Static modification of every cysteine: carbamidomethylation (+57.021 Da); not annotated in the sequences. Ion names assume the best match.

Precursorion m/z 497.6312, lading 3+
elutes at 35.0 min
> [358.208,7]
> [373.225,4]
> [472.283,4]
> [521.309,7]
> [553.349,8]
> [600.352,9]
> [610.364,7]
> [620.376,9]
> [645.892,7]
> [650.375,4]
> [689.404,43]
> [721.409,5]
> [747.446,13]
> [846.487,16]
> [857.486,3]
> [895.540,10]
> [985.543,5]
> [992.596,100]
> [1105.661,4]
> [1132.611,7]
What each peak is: 521.309 -> y4; 620.376 -> y5; 895.540 -> y7; 992.596 -> y8; 1105.661 -> y9; 553.349 -> y9++; 610.364 -> y10++; 645.892 -> y11++; 689.404 -> y12++; 373.225 -> int. PFK; 600.352 -> int. PFKVQ
Ranking: {"ISANLPFKVQFVK": "99%"}
Elemental formula: C72H115N17O17
Theoretical neutral mass: 1489.8657 Da
Precursor error: +4.1 ppm
Share of listed intensity explained: 77%
Bonds covered: 8 of 12
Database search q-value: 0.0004
Source protein: Ferredoxin-thioredoxin reductase subunit A2, chloroplastic (FTRA2, Q8LBP6)
Taxon: Arabidopsis thaliana
Residues whose order the peaks leave open: F7-K8, Q10-K13

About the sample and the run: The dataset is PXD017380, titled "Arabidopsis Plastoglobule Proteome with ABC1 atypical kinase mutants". Source organism: Arabidopsis thaliana. Recorded for this sample: strain: Col-0; time: 2.5 weeks growth; medium: soil, 16 hour photoperiod. Proteolysis: trypsin. Measurements were performed with Q Exactive as the instrument.